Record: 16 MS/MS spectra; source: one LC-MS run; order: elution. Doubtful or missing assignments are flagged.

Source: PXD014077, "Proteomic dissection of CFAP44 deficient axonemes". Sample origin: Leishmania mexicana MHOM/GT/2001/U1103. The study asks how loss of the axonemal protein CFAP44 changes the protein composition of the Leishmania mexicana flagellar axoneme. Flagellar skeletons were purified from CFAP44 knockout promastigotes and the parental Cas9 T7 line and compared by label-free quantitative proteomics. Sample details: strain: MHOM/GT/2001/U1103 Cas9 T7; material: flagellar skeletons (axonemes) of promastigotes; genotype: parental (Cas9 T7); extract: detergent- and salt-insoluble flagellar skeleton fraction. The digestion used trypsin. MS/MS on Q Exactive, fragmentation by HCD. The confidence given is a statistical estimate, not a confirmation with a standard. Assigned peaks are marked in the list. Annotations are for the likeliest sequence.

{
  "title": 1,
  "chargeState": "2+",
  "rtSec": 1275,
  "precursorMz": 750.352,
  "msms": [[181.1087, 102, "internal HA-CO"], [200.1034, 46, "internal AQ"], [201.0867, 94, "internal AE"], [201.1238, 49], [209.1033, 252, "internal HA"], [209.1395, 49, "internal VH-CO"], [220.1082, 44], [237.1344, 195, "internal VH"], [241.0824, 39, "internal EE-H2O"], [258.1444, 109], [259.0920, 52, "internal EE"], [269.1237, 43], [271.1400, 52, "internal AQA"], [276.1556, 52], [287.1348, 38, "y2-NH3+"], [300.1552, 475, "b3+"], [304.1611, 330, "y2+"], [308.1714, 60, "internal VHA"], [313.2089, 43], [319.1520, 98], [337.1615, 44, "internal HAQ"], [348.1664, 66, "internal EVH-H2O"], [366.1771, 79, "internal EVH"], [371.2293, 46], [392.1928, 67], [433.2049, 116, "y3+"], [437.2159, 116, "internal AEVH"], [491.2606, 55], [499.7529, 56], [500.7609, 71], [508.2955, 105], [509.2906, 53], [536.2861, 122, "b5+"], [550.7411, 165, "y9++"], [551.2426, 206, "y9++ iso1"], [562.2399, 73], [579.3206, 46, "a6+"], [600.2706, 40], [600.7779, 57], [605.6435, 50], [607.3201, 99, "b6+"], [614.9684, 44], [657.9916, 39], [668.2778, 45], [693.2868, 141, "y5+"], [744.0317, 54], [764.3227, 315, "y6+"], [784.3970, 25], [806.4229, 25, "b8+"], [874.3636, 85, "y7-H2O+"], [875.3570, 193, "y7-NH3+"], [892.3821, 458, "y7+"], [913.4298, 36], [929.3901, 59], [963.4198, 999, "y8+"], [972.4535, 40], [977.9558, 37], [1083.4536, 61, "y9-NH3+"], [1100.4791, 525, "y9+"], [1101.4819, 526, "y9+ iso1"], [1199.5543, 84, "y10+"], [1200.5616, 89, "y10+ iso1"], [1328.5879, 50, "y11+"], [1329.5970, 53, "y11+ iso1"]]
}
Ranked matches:
1. VAEVHAQAMEEER picked at isotope +1 [confident]

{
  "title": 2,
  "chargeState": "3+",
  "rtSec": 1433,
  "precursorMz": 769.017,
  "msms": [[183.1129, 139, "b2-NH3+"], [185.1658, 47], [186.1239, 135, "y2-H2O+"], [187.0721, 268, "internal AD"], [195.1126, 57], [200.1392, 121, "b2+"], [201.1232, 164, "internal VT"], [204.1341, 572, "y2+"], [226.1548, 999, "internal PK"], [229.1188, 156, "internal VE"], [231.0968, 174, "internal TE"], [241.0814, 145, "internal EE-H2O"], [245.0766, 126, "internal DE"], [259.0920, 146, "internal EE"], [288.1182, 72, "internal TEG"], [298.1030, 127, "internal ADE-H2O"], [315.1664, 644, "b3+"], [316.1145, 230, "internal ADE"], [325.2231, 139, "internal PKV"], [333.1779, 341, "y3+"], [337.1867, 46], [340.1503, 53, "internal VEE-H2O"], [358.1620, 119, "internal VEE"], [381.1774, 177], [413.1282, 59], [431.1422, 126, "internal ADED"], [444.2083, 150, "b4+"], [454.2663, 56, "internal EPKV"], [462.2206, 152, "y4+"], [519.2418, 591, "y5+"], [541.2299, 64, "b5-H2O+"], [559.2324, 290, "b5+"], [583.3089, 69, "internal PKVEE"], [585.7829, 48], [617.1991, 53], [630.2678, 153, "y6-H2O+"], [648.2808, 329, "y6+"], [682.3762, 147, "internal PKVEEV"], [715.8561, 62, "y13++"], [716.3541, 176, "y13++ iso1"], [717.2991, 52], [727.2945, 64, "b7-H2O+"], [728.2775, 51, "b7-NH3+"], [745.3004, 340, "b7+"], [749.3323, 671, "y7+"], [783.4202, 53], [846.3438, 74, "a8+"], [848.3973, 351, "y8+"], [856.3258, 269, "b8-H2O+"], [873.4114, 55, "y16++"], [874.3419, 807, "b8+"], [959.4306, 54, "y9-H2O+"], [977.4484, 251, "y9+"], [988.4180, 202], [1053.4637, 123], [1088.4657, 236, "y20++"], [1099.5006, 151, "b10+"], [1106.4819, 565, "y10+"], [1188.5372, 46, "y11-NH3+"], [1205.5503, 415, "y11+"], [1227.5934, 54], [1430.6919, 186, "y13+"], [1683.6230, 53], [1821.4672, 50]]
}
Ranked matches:
1. KADEDGEEPKVEEVTEGEEGK picked at isotope +1 [confident]

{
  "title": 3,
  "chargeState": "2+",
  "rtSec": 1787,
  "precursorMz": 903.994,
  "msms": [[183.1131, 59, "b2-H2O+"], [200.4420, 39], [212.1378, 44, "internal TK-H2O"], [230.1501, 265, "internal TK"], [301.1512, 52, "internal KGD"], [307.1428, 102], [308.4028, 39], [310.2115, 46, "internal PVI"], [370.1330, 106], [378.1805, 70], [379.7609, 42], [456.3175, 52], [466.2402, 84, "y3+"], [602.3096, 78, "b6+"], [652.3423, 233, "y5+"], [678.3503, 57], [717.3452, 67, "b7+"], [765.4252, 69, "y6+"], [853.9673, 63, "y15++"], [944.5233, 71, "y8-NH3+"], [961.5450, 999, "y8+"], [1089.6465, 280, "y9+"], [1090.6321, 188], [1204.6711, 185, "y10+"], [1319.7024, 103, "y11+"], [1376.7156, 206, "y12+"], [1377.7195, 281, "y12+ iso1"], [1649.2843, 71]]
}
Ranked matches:
1. VTTKGDDKPVISVQYR picked at isotope +1 [confident]

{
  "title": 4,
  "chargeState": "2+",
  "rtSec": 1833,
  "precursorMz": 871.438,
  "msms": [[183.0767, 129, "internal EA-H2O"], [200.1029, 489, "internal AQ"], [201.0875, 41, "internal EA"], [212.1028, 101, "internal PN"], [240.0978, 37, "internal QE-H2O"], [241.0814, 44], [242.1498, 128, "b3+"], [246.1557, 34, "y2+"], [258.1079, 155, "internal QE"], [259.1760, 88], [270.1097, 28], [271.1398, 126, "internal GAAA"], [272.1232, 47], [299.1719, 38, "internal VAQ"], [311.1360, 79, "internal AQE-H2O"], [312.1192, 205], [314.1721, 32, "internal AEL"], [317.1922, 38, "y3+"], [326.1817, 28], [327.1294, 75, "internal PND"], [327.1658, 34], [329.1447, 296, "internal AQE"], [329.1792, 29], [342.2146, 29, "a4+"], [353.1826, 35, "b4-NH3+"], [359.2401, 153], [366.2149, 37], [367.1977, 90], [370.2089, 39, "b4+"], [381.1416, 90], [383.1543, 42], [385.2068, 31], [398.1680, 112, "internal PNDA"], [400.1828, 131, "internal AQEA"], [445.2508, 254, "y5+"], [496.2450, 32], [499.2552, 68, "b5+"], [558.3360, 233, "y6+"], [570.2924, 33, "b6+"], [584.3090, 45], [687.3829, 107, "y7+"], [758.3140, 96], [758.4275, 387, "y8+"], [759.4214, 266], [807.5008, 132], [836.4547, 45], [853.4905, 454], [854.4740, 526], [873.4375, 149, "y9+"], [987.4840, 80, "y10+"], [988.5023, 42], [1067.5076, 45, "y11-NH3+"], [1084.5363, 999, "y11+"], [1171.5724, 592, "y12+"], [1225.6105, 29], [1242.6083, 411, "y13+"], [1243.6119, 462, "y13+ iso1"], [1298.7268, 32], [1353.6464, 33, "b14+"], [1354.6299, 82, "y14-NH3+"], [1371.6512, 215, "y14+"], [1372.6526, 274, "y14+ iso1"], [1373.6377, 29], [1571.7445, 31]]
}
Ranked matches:
1. AVAQEASPNDAELGAAAR picked at isotope +1 [confident]

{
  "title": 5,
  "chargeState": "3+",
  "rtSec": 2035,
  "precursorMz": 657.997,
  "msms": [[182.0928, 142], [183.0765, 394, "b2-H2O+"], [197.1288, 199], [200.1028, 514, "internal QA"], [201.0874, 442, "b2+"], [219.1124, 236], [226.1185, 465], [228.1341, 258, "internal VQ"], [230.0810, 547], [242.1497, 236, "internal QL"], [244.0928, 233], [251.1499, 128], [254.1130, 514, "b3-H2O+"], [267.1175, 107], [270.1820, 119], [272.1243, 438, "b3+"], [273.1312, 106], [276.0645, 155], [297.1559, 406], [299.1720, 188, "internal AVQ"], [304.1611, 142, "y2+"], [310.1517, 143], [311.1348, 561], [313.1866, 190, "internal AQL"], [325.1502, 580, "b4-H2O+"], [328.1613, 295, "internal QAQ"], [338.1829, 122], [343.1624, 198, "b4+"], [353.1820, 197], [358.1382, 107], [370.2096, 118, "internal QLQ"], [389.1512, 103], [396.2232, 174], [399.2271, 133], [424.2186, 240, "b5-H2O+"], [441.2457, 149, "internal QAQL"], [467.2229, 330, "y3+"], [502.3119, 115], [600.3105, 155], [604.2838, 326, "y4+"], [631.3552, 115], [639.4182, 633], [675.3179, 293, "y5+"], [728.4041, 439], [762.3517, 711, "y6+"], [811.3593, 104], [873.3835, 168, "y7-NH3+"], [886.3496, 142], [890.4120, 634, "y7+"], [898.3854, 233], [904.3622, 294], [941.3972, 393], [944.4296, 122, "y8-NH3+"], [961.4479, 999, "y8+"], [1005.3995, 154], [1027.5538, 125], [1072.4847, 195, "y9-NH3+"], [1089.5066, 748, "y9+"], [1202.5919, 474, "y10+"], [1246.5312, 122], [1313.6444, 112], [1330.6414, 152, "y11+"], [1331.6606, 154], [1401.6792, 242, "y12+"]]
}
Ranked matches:
1. EAAAVQAQLQAQSAHYER picked at isotope +1 [confident]

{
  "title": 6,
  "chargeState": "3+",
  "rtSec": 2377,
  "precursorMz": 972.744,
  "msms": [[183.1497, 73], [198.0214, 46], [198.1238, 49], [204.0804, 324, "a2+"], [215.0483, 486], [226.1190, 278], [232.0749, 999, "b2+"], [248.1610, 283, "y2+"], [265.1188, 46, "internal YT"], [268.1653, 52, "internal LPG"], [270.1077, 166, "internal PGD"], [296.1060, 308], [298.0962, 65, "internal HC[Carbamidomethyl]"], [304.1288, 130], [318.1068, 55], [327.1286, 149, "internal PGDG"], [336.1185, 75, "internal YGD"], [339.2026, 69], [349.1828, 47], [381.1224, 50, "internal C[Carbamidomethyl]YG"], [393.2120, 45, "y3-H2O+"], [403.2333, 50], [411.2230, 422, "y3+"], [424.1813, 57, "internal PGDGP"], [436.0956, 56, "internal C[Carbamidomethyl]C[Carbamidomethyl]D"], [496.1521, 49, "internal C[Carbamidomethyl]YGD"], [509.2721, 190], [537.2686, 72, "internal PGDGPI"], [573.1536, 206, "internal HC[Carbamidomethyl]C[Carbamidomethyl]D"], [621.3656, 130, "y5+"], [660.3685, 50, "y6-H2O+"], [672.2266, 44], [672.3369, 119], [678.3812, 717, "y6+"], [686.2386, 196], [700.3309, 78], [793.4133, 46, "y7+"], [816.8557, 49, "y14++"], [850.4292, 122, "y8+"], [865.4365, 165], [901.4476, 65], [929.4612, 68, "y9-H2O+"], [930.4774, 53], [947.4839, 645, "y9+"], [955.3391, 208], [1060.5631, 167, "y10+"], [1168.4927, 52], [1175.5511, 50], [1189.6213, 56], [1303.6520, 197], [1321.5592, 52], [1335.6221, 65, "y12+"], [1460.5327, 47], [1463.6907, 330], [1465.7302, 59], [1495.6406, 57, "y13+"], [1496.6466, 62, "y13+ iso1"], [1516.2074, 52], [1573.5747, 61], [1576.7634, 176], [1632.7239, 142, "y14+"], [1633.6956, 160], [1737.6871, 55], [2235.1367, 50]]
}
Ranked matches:
1. AC[Carbamidomethyl]YGDSETNNAVHC[Carbamidomethyl]C[Carbamidomethyl]DLPGDGPIYTK picked at isotope +2 [probable]

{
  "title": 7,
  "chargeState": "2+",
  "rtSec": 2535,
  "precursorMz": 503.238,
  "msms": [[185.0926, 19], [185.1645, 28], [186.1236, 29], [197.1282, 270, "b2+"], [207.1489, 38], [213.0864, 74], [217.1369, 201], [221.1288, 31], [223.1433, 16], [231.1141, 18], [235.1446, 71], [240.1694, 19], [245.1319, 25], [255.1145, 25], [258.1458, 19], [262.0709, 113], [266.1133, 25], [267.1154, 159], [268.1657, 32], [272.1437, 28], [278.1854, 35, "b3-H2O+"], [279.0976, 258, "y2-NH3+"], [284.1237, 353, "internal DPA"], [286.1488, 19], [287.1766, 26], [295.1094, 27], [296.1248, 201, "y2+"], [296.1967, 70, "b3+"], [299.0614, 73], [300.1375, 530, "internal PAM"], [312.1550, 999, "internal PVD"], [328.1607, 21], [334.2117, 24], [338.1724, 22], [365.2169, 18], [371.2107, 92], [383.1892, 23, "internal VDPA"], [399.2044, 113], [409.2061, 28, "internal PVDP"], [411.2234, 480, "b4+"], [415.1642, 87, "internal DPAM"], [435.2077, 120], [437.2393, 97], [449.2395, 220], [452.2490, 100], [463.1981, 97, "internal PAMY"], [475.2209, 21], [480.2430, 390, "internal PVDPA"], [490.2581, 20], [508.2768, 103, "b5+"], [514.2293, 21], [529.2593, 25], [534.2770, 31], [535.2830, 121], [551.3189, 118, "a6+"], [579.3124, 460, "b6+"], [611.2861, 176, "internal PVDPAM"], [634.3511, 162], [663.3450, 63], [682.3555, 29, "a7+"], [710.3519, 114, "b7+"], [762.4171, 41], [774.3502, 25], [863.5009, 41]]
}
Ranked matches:
1. VPVDPAMYN [confident]

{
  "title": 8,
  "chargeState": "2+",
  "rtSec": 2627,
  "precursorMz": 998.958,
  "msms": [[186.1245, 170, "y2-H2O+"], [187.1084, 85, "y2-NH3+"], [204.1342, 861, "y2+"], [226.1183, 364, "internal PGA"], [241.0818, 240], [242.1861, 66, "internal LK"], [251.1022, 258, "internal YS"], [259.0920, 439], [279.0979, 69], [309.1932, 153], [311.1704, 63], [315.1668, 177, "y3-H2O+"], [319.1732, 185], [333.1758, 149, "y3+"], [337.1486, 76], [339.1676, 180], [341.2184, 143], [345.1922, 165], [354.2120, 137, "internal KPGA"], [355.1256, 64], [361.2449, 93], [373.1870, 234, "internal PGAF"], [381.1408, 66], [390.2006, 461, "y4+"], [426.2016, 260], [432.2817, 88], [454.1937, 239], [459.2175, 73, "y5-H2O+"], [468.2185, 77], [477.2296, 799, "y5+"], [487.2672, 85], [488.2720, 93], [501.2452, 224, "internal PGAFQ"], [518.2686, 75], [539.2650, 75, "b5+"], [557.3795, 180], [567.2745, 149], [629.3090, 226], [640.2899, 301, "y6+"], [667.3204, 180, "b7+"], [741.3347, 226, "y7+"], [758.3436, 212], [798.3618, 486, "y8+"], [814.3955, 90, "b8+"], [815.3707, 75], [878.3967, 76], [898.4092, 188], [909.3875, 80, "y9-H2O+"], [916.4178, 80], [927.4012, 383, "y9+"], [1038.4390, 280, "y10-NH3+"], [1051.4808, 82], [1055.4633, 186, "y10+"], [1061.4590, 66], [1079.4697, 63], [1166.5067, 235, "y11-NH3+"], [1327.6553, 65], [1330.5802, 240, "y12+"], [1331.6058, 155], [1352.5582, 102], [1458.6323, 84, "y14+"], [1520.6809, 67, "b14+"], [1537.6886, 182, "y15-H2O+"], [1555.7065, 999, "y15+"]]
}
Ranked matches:
1. C[Pyro-carbamidomethyl]GLKPGAFQQEGTYSGEGK [likely]

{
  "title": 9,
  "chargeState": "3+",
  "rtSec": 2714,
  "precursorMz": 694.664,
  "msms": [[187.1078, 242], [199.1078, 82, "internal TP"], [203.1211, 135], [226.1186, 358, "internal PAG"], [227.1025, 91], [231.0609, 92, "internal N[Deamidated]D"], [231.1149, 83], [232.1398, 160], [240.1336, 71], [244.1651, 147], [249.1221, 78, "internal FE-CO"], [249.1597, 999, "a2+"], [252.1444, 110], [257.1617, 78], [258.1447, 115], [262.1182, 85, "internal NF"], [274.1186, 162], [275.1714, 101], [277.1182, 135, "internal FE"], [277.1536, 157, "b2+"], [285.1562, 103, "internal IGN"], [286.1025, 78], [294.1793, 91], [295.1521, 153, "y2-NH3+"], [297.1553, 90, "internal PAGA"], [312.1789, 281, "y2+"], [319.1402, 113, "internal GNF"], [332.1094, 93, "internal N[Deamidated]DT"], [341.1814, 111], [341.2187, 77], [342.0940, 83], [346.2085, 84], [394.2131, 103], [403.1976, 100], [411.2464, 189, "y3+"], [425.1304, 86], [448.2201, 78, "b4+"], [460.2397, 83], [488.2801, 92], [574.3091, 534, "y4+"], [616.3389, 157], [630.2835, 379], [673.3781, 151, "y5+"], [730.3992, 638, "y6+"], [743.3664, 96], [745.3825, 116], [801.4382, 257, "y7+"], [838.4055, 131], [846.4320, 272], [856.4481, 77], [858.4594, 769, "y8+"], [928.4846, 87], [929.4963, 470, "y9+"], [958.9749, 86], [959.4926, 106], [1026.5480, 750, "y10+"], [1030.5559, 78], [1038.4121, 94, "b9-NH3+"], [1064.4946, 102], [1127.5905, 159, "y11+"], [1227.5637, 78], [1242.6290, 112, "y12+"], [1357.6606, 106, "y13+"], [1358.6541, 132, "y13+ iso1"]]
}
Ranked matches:
1. YIGNFEN[Deamidated]DTPAGAGVYVHR picked at isotope +1 [likely]
2. YIGN[Deamidated]FENDTPAGAGVYVHR picked at isotope +1 [unlikely]
3. YIGNFENDTPAGAGVYVHR picked at isotope +2 [unlikely]
Either deamidation, or the instrument picked a heavier isotope.

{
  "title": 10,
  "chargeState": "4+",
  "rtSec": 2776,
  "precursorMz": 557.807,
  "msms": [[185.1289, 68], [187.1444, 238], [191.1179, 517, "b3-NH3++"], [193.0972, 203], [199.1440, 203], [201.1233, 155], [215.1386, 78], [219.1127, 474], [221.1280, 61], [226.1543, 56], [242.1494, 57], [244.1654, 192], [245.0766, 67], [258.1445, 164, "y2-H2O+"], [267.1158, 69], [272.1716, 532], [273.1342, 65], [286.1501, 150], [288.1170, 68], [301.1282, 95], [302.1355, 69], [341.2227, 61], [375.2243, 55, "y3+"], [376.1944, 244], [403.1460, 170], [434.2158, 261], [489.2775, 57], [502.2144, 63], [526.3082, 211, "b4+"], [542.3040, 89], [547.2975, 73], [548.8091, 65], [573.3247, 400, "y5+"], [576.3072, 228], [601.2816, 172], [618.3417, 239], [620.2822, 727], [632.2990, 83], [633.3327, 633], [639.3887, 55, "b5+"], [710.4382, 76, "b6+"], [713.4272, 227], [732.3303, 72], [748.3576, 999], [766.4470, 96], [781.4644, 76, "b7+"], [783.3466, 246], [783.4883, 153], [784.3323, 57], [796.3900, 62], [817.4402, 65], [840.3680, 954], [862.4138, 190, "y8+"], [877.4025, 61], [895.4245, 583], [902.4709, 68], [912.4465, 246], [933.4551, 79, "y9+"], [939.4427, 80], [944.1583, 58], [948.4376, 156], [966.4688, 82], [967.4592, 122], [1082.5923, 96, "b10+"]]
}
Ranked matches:
1. LRQQLAATEAVIASSDPTVEK picked at isotope +1 [probable]

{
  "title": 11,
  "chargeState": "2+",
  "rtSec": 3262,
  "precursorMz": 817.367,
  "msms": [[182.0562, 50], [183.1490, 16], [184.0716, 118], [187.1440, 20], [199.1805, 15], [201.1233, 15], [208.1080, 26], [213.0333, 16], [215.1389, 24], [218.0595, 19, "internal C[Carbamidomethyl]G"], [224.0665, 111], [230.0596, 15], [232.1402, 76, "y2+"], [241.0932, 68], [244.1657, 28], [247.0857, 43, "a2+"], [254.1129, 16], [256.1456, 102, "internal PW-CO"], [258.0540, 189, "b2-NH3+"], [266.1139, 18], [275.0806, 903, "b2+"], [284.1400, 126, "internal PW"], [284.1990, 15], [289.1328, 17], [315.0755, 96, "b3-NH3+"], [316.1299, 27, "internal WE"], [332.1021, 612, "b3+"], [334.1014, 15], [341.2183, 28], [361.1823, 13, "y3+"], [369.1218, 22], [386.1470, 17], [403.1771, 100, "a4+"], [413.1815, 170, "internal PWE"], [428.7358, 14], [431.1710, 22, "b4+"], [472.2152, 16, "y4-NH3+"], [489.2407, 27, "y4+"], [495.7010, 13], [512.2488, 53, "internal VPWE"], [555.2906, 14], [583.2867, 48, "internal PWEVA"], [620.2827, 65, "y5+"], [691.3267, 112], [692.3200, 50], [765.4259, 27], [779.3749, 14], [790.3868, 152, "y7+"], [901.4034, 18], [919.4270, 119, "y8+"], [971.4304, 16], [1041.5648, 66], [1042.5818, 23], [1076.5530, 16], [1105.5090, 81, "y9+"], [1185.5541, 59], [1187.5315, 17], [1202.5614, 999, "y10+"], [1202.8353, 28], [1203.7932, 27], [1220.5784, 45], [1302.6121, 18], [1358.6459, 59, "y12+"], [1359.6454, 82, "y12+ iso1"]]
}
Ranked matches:
1. NC[Carbamidomethyl]GVPWEVAMQEGR picked at isotope +1 [confident]

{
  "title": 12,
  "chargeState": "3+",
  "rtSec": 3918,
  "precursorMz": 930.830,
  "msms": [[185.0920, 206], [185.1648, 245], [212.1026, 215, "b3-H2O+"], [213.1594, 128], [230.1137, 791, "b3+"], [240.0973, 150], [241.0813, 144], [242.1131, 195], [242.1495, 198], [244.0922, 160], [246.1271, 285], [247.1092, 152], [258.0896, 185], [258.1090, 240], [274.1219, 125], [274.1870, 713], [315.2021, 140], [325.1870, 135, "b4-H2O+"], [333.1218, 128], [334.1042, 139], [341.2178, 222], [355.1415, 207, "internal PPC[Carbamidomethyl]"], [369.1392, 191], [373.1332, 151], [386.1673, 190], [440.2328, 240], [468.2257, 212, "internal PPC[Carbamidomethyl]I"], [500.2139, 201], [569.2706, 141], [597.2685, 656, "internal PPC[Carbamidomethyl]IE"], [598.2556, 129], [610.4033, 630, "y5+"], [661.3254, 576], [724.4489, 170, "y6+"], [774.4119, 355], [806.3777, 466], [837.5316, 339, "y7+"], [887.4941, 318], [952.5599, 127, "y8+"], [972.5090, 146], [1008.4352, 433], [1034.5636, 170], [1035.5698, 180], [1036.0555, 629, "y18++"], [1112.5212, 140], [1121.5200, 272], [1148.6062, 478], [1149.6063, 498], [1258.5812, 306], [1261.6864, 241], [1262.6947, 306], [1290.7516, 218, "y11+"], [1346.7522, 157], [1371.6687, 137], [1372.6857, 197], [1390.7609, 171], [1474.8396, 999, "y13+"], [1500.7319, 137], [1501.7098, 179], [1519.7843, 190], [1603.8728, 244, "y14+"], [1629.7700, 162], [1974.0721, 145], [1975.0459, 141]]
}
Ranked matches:
1. SAAIQTFPPC[Carbamidomethyl]IEPSPLQDLNPPLRK picked at isotope +1 [probable]

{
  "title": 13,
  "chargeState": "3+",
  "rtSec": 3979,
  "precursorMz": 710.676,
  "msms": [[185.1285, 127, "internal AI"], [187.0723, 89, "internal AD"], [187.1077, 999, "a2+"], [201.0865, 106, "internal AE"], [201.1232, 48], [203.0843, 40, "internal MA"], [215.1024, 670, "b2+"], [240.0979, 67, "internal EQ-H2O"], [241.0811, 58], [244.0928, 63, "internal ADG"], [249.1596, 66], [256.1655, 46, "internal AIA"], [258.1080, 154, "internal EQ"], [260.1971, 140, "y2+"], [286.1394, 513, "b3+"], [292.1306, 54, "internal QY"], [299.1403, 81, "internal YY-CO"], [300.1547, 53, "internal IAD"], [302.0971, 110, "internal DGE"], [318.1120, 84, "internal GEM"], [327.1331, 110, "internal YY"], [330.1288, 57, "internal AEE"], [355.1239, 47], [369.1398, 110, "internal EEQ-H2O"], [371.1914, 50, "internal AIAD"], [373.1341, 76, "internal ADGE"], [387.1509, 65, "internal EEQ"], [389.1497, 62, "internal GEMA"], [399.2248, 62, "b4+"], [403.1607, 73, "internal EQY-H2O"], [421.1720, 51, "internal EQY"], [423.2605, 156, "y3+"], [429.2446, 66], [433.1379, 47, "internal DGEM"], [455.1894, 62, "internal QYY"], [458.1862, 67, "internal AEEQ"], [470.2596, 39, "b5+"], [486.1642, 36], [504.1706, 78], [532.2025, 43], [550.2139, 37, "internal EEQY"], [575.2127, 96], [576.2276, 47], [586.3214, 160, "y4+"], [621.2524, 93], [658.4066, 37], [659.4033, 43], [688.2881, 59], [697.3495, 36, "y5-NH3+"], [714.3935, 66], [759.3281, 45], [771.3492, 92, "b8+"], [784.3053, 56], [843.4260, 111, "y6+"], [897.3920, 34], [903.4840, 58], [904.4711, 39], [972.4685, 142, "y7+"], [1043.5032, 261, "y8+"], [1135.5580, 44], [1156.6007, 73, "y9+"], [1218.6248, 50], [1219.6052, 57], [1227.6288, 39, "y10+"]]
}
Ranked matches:
1. DVAIADGEMAIAEEQYYIK picked at isotope +1 [confident]

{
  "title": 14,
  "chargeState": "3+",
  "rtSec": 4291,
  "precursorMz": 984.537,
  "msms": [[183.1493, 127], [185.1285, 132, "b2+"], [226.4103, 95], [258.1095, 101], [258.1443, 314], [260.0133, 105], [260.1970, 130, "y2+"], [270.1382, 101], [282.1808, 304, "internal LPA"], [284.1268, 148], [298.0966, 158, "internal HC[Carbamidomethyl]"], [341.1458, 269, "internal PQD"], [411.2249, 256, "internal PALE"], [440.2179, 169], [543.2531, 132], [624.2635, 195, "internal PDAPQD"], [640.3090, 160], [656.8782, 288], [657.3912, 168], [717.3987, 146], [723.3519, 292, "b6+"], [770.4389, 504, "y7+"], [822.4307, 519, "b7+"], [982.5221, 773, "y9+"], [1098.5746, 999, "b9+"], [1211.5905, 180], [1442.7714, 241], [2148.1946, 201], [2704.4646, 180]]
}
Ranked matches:
1. AIIQHC[Carbamidomethyl]VYLPALEPLLHPDAPQDVLK picked at isotope +1 [probable]

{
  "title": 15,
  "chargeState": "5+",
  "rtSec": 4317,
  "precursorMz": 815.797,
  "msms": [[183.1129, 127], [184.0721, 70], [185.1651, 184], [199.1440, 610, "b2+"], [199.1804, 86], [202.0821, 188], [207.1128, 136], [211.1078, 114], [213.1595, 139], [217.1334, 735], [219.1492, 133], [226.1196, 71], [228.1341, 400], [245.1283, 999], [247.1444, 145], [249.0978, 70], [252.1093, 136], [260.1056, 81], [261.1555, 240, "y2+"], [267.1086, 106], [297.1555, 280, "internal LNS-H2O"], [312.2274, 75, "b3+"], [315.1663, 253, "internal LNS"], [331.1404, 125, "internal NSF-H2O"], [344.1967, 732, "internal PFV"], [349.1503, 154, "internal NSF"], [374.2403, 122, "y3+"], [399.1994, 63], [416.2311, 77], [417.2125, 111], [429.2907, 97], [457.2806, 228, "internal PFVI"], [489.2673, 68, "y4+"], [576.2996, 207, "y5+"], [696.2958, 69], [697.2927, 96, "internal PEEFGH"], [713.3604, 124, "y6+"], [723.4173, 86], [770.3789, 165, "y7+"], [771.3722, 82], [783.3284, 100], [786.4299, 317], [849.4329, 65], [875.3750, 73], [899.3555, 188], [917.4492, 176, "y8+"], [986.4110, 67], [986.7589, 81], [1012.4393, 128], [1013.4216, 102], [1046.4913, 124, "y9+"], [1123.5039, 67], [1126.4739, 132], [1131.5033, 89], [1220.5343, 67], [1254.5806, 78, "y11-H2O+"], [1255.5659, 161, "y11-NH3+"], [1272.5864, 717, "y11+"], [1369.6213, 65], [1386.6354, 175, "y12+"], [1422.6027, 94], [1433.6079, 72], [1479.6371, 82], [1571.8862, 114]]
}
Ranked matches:
1. VVLNSFPFVILNSDEHSLNYMEHNPEEFGHSDINK picked at isotope +3 [unlikely]
2. VVLNSFPFVILNSDEHSLN[Deamidated]YMEHNPEEFGHSDINK picked at isotope +2 [unlikely]
3. VVLNSFPFVILN[Deamidated]SDEHSLNYMEHNPEEFGHSDINK picked at isotope +2 [unlikely]
Either deamidation, or the instrument picked a heavier isotope.

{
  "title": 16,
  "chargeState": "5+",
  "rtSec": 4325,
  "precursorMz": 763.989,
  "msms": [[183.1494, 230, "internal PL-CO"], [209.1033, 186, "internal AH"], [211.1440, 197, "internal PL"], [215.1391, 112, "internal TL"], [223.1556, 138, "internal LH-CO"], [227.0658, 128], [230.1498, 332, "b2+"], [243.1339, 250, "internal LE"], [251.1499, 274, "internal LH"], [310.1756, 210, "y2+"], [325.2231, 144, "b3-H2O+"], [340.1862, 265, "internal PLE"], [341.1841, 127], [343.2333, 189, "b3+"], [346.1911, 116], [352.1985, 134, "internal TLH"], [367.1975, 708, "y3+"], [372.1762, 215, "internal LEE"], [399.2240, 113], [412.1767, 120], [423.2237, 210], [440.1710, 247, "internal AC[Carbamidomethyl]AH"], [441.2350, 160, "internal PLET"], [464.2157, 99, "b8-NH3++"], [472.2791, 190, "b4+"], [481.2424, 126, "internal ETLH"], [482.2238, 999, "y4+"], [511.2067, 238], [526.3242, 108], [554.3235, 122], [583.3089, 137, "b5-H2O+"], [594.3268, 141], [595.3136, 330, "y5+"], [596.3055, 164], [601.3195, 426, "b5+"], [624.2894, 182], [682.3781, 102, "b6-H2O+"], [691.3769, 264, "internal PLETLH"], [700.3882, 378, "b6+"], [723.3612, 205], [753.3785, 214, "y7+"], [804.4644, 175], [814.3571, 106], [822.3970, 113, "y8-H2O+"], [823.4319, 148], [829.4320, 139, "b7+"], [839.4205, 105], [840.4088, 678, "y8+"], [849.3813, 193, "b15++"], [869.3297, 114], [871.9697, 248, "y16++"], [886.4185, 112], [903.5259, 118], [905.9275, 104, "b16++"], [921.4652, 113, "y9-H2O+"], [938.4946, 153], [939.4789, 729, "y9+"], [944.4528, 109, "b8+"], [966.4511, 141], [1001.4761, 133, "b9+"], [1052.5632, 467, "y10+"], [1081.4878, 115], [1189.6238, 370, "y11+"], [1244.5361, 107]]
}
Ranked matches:
1. TKLEEVEDGWAC[Carbamidomethyl]AHAIVYPLETLHLVSGTIN[Deamidated]GYK picked at isotope +1 [probable]